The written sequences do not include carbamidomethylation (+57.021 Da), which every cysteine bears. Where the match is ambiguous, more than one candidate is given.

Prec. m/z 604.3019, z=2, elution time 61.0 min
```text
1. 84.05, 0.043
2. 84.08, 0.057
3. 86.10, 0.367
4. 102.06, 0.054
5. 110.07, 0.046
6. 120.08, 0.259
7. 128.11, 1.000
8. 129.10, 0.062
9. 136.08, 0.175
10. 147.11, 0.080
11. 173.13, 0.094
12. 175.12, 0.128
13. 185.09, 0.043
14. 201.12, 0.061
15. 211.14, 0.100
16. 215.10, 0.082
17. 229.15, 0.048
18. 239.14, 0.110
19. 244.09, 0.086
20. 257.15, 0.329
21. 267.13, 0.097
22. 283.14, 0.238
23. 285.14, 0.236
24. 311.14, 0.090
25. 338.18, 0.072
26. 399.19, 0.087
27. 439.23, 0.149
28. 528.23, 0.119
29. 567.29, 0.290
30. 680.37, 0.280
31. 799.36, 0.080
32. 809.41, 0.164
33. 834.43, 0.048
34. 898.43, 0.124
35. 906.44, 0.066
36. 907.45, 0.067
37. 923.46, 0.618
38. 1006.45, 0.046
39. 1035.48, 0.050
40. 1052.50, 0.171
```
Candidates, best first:
#1 TPEAEIFTSGR, 90%
Modifications: none
Mass error: +1.0 ppm
Matched intensity: 28%
Cleavages seen: 4 of 10
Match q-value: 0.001
Stretches of unproven order: T1-A4, F7-G10
Identified fragments:
```text
1. 84.05, 0.043 <E-H2O immonium>
2. 84.08, 0.057 <unassigned>
3. 86.10, 0.367 <L/I immonium>
4. 102.06, 0.054 <E immonium>
5. 110.07, 0.046 <unassigned>
6. 120.08, 0.259 <F immonium>
7. 128.11, 1.000 <unassigned>
8. 129.10, 0.062 <unassigned>
9. 136.08, 0.175 <unassigned>
10. 147.11, 0.080 <unassigned>
11. 173.13, 0.094 <unassigned>
12. 175.12, 0.128 <y1>
13. 185.09, 0.043 <unassigned>
14. 201.12, 0.061 <unassigned>
15. 211.14, 0.100 <unassigned>
16. 215.10, 0.082 <unassigned>
17. 229.15, 0.048 <unassigned>
18. 239.14, 0.110 <unassigned>
19. 244.09, 0.086 <unassigned>
20. 257.15, 0.329 <unassigned>
21. 267.13, 0.097 <unassigned>
22. 283.14, 0.238 <unassigned>
23. 285.14, 0.236 <unassigned>
24. 311.14, 0.090 <unassigned>
25. 338.18, 0.072 <unassigned>
26. 399.19, 0.087 <b4>
27. 439.23, 0.149 <unassigned>
28. 528.23, 0.119 <b5>
29. 567.29, 0.290 <y5>
30. 680.37, 0.280 <y6>
31. 799.36, 0.080 <unassigned>
32. 809.41, 0.164 <y7>
33. 834.43, 0.048 <unassigned>
34. 898.43, 0.124 <unassigned>
35. 906.44, 0.066 <unassigned>
36. 907.45, 0.067 <unassigned>
37. 923.46, 0.618 <unassigned>
38. 1006.45, 0.046 <unassigned>
39. 1035.48, 0.050 <unassigned>
40. 1052.50, 0.171 <unassigned>
```

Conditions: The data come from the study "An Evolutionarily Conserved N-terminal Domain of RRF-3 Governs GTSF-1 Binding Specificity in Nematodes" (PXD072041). Species listed for the study: Caenorhabditis briggsae and Pristionchus pacificus. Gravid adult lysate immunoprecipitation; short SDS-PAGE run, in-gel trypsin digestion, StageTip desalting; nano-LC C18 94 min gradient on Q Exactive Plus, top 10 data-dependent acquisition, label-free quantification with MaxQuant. The sample: material: whole animals (gravid adults); genotype: wild type; treatment: IgG control (rabbit IgG); time: adult; extract: immunoprecipitation. Protein digestion was performed with trypsin. Data were collected with HCD fragmentation on Q Exactive Plus.